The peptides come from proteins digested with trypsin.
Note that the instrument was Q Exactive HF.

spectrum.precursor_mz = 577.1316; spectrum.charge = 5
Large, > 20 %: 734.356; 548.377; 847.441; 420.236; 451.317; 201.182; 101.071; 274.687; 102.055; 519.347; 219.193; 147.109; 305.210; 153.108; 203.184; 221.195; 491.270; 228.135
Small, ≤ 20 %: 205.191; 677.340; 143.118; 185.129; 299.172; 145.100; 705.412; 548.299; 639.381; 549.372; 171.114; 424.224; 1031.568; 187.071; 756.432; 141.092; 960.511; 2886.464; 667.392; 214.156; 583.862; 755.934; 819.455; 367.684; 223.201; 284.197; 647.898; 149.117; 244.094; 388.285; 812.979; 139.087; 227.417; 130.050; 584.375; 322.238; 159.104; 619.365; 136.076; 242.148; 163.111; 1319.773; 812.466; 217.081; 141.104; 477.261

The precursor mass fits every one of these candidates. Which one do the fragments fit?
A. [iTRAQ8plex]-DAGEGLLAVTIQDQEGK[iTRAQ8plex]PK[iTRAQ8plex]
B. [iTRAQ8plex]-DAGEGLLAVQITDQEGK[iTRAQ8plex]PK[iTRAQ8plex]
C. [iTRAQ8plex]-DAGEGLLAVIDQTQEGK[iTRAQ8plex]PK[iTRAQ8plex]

B: [iTRAQ8plex]-DAGEGLLAVQITDQEGK[iTRAQ8plex]PK[iTRAQ8plex]. Ion matches (b and y): 15 for A, 17 for B and 14 for C.

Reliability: very strong
Assignments: y1 = 451.317, y2 = 548.377, y2(2+) = 274.687, y4(2+) = 519.347, y5(2+) = 583.862, y6(2+) = 647.898, y7(2+) = 705.412, y8(2+) = 755.934, y9(2+) = 812.466, b1 = 420.236, b2 = 491.270, b3 = 548.299, b4 = 677.340, b5 = 734.356, b6 = 847.441, b7 = 960.511, b8 = 1031.568, y6-17(2+) = 639.381, internal GL-28 = 143.118, internal GL = 171.114, internal LA = 185.129, internal GE = 187.071, internal QI-28 = 214.156, internal TD = 217.081, internal VQ = 228.135, internal QI = 242.148, internal GLL = 284.197, internal AVQ = 299.172, internal EGK[iTRAQ8plex] = 619.365, imm. Q = 101.071, imm. E = 102.055, whole tag = 305.210, y8(2+) 13C = 756.432